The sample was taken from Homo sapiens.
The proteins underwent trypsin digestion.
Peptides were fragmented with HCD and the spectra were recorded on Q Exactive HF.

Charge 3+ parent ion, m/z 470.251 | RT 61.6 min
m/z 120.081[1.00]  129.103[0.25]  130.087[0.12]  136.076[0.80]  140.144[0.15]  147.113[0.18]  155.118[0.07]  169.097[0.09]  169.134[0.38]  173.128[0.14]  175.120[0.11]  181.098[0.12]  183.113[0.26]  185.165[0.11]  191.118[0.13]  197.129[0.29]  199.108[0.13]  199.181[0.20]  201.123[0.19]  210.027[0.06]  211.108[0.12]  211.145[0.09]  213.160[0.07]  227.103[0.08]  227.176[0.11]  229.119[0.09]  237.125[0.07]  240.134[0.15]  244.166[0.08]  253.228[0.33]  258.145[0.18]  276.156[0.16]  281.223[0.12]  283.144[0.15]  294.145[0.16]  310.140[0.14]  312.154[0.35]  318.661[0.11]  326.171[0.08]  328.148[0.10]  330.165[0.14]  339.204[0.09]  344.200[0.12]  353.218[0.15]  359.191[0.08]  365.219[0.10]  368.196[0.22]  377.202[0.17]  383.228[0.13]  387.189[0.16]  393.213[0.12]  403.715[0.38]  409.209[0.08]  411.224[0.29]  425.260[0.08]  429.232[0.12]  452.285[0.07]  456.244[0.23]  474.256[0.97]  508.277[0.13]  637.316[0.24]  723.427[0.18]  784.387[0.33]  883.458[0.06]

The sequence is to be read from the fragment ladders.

Precursor m/z = 470.251, charge = 3+, neutral mass = 1407.731 Da.

From a start of water plus a proton (19.018), the y ions read from the C-terminal end:
y1 147.113: +128.095 = K
y2 276.156: +129.043 = E
y3 377.202: +101.046 = T
y4 474.256: +97.054 = P
y5 637.316: +163.060 = Y
y6 784.387: +147.071 = F
y7 883.458: +99.071 = V
From the last y ion to the intact peptide (MH+): 525.28 = an unresolved gap

From the N-terminus, the b series, with one proton (1.007) as its origin:
b2 229.119: +228.112 = a gap consistent with D + L/I, or E + V, or M + P
b3 330.165: +101.046 = T
b4 429.232: +99.067 = V

The complement of y 883.458 lies 97.06 from b 429.232: P

Sequence with mass gaps: {228.112}TVPVFYPTEK.

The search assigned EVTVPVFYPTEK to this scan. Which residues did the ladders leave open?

EV accounts for the 228.112 gap (calc. 228.111).
Its calculated mass is 1407.729 Da, and the precursor gives 1407.731.

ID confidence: 99%
Assigned peaks: 147.113 = y1 +K | 276.156 = y2 +E | 377.202 = y3 +T | 474.256 = y4 +P | 637.316 = y5 +Y | 784.387 = y6 +F | 883.458 = y7 +V | 229.119 = b2 +EV | 330.165 = b3 +T | 429.232 = b4 +V | 129.103 = y1-H2O | 130.087 = y1-NH3 | 258.145 = y2-H2O | 359.191 = y3-H2O | 456.244 = y4-H2O | 211.108 = b2-H2O | 312.154 = b3-H2O | 411.224 = b4-H2O | 508.277 = b5-H2O | 201.123 = a2 | 169.134 = int VP-CO | 181.098 = int PT-H2O | 197.129 = int VP | 199.108 = int PT | 310.140 = int PTE-H2O | 328.148 = int PTE | 344.200 = int PVF | 120.081 = imm(F) | 136.076 = imm(Y)